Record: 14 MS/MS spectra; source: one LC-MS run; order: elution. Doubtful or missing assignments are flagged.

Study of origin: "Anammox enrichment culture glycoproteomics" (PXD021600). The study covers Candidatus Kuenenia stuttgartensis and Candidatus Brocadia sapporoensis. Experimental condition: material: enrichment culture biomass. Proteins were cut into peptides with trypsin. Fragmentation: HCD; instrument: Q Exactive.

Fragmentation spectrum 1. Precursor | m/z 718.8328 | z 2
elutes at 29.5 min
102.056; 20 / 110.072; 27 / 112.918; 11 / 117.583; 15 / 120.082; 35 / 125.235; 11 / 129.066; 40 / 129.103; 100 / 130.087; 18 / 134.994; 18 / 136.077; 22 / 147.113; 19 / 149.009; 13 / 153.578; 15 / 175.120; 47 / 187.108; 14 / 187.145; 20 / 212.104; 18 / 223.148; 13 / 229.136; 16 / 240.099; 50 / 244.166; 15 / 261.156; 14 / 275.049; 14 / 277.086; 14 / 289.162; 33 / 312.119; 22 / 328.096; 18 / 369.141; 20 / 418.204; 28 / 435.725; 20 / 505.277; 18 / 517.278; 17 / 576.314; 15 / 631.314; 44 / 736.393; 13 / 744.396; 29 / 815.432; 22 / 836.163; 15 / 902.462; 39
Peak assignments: 102.056 = a(1)+, 175.120 = y(1)+, 240.099 = b(2)-H2O+, 289.162 = y(2)+, 369.141 = b(3)-H2O+, 418.204 = y(3)+, 517.278 = y(4)+, 631.314 = y(5)+, 744.396 = y(6)+, 815.432 = y(7)+, 902.462 = y(8)+
Proposed peptide: EQEM[Oxidation]SALNVENR with an M+1 precursor
Chance of being right: 99%

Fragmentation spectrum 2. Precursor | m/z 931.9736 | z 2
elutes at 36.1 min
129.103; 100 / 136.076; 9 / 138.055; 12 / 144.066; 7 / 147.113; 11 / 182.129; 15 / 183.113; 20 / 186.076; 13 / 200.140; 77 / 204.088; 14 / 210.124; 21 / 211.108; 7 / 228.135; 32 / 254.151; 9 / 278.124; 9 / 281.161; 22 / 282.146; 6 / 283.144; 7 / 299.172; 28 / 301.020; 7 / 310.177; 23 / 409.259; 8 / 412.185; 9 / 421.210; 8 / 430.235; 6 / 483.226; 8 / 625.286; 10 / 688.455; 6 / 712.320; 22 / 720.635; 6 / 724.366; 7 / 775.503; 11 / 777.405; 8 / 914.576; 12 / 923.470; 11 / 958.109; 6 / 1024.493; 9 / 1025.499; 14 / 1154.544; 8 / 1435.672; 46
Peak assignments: 129.103 = y(1)-H2O+, 136.076 = immonium Y, 147.113 = y(1)+, 200.140 = a(2)+, 210.124 = b(2)-H2O+, 211.108 = b(2)-NH3+, 228.135 = b(2)+, 281.161 = b(3)-H2O+, 282.146 = b(3)-NH3+, 299.172 = b(3)+, 310.177 = y(2)+, 409.259 = b(4)-H2O+, 412.185 = internal PNAE, 421.210 = y(3)-H2O+, 625.286 = y(5)+, 712.320 = y(6)+, 1024.493 = y(9)+, 1025.499 = y(9)+ 13C, 1435.672 = y(13)+
Proposed peptide: QVAKPNAEAQLSGEEYK with an M+1 precursor
Chance of being right: 99%

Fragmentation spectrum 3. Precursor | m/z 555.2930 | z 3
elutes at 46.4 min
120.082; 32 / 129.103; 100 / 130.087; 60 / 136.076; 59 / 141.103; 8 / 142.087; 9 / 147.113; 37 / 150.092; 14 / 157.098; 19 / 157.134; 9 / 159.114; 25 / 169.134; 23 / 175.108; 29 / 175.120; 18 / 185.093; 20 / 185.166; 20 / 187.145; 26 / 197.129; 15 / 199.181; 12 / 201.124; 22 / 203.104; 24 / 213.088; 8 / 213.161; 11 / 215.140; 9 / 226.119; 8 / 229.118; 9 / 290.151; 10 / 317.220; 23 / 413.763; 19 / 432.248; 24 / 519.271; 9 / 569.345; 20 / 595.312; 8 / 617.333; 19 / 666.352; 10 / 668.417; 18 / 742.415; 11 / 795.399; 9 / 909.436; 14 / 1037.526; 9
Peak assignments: 129.103 = y(1)-H2O+, 130.087 = y(1)-NH3+, 136.076 = immonium Y, 147.113 = y(1)+, 159.114 = y(3)++, 169.134 = internal PV-CO, 175.108 = a(2)+, 185.093 = b(2)-H2O+, 187.145 = internal TL-CO, 197.129 = internal PV, 201.124 = internal LD-CO, 203.104 = b(2)+, 213.088 = internal DP, 215.140 = internal TL, 229.118 = internal LD, 317.220 = y(3)+, 432.248 = y(4)+, 519.271 = y(9)++, 595.312 = y(5)+, 617.333 = y(11)++, 666.352 = y(6)+, 795.399 = y(7)+, 909.436 = y(8)+, 1037.526 = y(9)+
Proposed peptide: TTLDPVKNEAYN[Deamidated]GLK
Chance of being right: 99%

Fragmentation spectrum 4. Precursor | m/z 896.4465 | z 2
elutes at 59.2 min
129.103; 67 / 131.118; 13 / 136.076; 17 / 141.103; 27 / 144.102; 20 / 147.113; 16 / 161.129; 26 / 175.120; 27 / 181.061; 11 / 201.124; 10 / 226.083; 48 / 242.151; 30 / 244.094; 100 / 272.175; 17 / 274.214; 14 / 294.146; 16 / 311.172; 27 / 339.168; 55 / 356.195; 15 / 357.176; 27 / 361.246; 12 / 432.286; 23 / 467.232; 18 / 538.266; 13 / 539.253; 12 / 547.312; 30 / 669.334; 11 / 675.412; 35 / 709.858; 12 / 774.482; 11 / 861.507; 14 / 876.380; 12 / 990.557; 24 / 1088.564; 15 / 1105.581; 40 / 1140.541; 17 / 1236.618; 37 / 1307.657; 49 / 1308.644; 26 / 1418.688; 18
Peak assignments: no ion series assigned
Proposed peptide: unassigned

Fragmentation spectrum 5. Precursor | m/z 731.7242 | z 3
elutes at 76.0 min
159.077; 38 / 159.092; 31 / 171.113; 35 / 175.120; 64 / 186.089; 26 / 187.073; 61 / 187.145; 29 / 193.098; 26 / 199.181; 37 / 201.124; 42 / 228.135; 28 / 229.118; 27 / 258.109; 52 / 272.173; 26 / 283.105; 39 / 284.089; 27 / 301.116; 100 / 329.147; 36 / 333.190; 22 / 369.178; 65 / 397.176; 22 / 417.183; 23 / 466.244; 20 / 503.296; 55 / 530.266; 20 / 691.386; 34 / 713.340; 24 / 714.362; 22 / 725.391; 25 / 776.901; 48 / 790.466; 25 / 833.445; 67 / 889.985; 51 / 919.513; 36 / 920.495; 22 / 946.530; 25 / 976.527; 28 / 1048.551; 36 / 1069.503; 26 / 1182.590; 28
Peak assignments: 175.120 = y(1)+, 186.089 = b(2)+, 283.105 = b(3)-H2O+, 284.089 = b(3)-NH3+, 301.116 = b(3)+, 397.176 = b(4)-NH3+, 466.244 = y(4)+, 725.391 = parent-H2O+++, 776.901 = y(14)++, 833.445 = y(15)++, 889.985 = y(16)++, 946.530 = y(17)++, 976.527 = y(9)+
Proposed peptide: QGDIIIAYRGEPVTNVGSFR with an M+1 precursor
Chance of being right: 90%

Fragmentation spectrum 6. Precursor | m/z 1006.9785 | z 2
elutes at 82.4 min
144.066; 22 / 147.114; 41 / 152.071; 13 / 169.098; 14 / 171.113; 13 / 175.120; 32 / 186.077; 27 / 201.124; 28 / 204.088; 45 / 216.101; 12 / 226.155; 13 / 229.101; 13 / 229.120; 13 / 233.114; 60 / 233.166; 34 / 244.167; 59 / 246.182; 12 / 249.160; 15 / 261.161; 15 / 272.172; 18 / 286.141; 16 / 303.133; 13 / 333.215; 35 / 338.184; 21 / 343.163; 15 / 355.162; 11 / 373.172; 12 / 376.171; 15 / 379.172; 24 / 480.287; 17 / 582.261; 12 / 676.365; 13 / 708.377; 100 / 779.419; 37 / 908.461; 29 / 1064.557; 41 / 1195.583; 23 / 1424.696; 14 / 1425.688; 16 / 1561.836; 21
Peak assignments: 147.114 = y(1)+, 246.182 = y(2)+, 286.141 = b(3)+, 333.215 = y(3)+, 355.162 = b(4)-H2O+, 373.172 = b(4)+, 376.171 = internal PMF, 480.287 = y(4)+, 708.377 = y(6)+, 779.419 = y(7)+, 908.461 = y(8)+, 1064.557 = y(10)+, 1195.583 = y(11)+, 1424.696 = y(13)+, 1425.688 = y(13)+ 13C
Proposed peptide: GDLSN[Deamidated]TTQMGVEAPMFSVK
Chance of being right: 50%
Other candidates: GDLSNTTQMGVEAPMFSVK with an M+1 precursor 45%; GDLSNTTQ[Deamidated]MGVEAPMFSVK 5%

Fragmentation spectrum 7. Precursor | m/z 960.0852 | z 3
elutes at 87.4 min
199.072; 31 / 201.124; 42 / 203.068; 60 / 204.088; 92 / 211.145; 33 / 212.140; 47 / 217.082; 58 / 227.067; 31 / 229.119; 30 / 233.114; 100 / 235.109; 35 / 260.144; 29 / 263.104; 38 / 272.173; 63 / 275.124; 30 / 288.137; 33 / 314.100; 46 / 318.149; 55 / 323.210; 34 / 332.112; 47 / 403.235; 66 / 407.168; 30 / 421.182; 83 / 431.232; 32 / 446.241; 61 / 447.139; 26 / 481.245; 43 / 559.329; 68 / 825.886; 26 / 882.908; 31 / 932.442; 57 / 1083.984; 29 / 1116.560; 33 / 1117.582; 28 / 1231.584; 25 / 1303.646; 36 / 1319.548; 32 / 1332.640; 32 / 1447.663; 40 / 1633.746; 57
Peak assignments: 211.145 = b(2)+, 233.114 = y(2)+, 403.235 = a(4)+, 431.232 = b(4)+, 559.329 = b(5)+, 1083.984 = b(19)++
Proposed peptide: LPGYKPPKYEDMDDLDSSDFDSEDV with an M+1 precursor
Chance of being right: 60%

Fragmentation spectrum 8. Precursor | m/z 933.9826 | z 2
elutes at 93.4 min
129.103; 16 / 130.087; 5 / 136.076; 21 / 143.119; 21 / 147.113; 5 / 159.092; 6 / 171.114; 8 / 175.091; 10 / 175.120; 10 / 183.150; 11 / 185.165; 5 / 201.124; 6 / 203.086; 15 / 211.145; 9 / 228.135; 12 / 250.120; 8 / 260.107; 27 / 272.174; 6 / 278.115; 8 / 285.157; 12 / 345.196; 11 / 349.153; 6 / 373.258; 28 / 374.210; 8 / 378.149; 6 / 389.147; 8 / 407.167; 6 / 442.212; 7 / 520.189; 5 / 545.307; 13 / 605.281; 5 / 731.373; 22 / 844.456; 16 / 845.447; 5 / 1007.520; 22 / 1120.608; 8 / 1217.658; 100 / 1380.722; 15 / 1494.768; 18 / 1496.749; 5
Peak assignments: 136.076 = immonium Y, 143.119 = internal GI-CO, 171.114 = internal GI, 175.091 = a(2)+, 175.120 = y(1)+, 183.150 = internal PI-CO, 203.086 = b(2)+, 211.145 = internal PI, 228.135 = internal IN, 250.120 = internal NY-CO, 260.107 = b(3)+, 278.115 = internal NY, 285.157 = internal GIN, 374.210 = internal YPI, 545.307 = y(5)+, 731.373 = y(7)+, 844.456 = y(8)+, 1007.520 = y(9)+, 1120.608 = y(10)+, 1217.658 = y(11)+, 1380.722 = y(12)+, 1494.768 = y(13)+
Proposed peptide: AMGINYPIYLGEGD[Methyl]IAR
Chance of being right: 30%
Other candidates: AMGINYPIYLGEGDIAR[Methyl] 25%
Positional isomers that this scan does not fully resolve.

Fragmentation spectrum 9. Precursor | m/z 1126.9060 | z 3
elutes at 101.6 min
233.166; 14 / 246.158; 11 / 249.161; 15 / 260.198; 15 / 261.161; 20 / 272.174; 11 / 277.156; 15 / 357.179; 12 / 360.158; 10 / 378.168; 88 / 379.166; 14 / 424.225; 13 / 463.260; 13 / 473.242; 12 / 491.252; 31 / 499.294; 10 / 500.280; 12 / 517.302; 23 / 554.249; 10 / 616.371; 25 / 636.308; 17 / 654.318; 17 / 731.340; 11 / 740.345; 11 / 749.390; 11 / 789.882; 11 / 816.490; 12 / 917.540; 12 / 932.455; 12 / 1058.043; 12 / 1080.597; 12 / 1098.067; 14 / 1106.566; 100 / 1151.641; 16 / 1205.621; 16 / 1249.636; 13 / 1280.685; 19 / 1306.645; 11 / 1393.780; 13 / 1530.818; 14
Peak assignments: 233.166 = internal FL-CO, 249.161 = internal LY-CO, 260.198 = y(2)+, 261.161 = internal FL, 277.156 = internal LY, 357.179 = internal VQE, 360.158 = b(3)-H2O+, 378.168 = b(3)+, 424.225 = internal FLY, 463.260 = a(4)+, 473.242 = b(4)-H2O+, 491.252 = b(4)+, 499.294 = y(4)-H2O+, 500.280 = y(4)-NH3+, 517.302 = y(4)+, 554.249 = internal PPTEE, 616.371 = y(5)+, 636.308 = b(5)-H2O+, 654.318 = b(5)+, 749.390 = b(6)-H2O+, 816.490 = y(7)+, 917.540 = y(8)+, 1058.043 = y(18)++, 1080.597 = y(9)+, 1098.067 = y(19)-NH3++, 1106.566 = y(19)++, 1151.641 = y(10)+, 1205.621 = y(21)++, 1280.685 = y(11)+, 1393.780 = y(12)+, 1530.818 = y(13)+
Proposed peptide: TEFLYLNSPTPPTEEQHLEAYTTVVQELK with an M+1 precursor
Chance of being right: 85%
Other candidates: TEFLYLN[Deamidated]SPTPPTEEQHLEAYTTVVQELK 15%
Deamidation and a 13C precursor both add about 1 Da.

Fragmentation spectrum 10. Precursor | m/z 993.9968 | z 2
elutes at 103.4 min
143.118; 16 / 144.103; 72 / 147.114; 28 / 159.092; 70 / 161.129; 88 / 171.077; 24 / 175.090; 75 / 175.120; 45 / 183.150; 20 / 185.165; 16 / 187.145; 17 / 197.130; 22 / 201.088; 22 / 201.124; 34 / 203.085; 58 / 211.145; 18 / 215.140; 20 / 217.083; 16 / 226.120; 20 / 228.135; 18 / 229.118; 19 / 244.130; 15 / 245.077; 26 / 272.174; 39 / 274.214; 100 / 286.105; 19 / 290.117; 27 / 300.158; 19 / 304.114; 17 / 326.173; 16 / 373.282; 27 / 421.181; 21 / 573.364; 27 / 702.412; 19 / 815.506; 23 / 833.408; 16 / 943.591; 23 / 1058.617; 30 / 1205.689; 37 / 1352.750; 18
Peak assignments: no ion series assigned
Proposed peptide: no peptide assigned

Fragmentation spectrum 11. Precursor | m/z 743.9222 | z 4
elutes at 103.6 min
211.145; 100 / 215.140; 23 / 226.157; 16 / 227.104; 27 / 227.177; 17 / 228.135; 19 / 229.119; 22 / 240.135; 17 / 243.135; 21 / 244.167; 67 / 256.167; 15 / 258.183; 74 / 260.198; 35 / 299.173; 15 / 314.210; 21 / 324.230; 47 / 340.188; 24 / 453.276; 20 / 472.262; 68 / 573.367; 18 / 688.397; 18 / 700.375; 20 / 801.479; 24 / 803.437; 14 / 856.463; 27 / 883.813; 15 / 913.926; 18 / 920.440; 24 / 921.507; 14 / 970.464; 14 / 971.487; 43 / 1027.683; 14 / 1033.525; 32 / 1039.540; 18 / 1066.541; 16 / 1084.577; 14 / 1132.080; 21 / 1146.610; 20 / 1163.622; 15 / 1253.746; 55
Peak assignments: 211.145 = b(2)+, 260.198 = y(2)+, 324.230 = b(3)+, 340.188 = internal PEL, 453.276 = internal PLLE, 573.367 = y(5)+, 688.397 = y(6)+, 801.479 = y(7)+, 1253.746 = y(11)+
Proposed peptide: IPLLENPERDVWQKPELLLDALEIK with an M+1 precursor
Chance of being right: 85%

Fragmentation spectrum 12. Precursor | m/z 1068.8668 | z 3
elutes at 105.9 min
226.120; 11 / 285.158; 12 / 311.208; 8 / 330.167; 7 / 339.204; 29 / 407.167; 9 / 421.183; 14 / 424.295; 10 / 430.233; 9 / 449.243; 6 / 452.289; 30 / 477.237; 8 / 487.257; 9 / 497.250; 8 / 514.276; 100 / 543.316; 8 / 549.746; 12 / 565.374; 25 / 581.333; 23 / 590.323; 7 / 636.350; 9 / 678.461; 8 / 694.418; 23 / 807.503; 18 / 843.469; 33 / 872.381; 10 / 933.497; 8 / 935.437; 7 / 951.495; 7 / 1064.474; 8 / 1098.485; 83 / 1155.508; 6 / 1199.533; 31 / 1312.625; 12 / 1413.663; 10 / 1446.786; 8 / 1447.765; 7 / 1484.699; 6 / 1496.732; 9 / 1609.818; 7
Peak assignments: 430.233 = internal KTAE, 487.257 = internal EPLF, 497.250 = y(4)-NH3+, 514.276 = y(4)+, 543.316 = b(5)+, 549.746 = y(9)++, 872.381 = y(7)+, 1098.485 = y(9)+, 1199.533 = y(10)+, 1312.625 = y(11)+, 1413.663 = y(12)+, 1484.699 = y(13)+
Proposed peptide: LKTAEPLFEFWDELATLTPEENDPNQR with an M+1 precursor
Chance of being right: 90%

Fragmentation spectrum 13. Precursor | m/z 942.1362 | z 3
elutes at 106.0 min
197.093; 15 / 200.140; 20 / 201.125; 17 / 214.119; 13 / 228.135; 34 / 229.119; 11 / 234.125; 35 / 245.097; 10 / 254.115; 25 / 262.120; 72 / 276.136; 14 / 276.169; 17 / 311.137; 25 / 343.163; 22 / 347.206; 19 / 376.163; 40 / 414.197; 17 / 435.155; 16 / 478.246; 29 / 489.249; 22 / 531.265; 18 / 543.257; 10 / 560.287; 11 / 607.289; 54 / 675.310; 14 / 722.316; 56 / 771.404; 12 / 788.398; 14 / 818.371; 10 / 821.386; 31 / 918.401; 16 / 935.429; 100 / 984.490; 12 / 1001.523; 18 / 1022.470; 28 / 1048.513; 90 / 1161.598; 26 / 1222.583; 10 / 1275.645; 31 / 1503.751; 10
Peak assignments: 200.140 = internal NL-CO, 201.125 = internal DI-CO, 214.119 = internal NV, 228.135 = internal NL, 229.119 = internal DI, 234.125 = a(2)+, 262.120 = b(2)+, 276.169 = y(2)+, 343.163 = internal DIN, 347.206 = y(3)+, 376.163 = b(3)+, 414.197 = internal NLAD, 435.155 = internal STMD, 478.246 = y(4)+, 489.249 = b(4)+, 543.257 = b(5)-NH3+, 560.287 = b(5)+, 607.289 = y(5)+, 675.310 = b(6)+, 722.316 = y(6)+, 788.398 = b(7)+, 821.386 = y(7)+, 918.401 = y(8)-NH3+, 935.429 = y(8)+, 984.490 = b(9)-NH3+, 1048.513 = y(9)+, 1161.598 = y(10)+, 1275.645 = y(11)+, 1503.751 = y(13)+
Proposed peptide: NFNLADINVSTMDLNLLNVDEMATR with an M+1 precursor
Chance of being right: 99%

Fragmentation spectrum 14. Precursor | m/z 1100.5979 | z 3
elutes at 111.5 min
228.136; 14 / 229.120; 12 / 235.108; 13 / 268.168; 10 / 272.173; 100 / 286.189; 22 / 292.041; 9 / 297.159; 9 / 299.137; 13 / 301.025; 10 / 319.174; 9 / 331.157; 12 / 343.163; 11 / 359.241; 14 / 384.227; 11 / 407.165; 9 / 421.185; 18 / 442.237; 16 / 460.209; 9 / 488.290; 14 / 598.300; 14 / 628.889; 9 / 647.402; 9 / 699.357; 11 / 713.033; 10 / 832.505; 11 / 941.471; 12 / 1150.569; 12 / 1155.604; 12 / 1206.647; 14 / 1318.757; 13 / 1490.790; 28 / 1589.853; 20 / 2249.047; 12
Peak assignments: 228.136 = internal IGG, 359.241 = y(3)+, 488.290 = y(4)+, 941.471 = b(9)+, 1155.604 = b(23)++, 1318.757 = y(11)+, 1490.790 = y(13)+, 1589.853 = y(14)+
Proposed peptide: KLDGPDTDVVISEIGGIVGDIESQLFLEAIR with an M+1 precursor
Chance of being right: 60%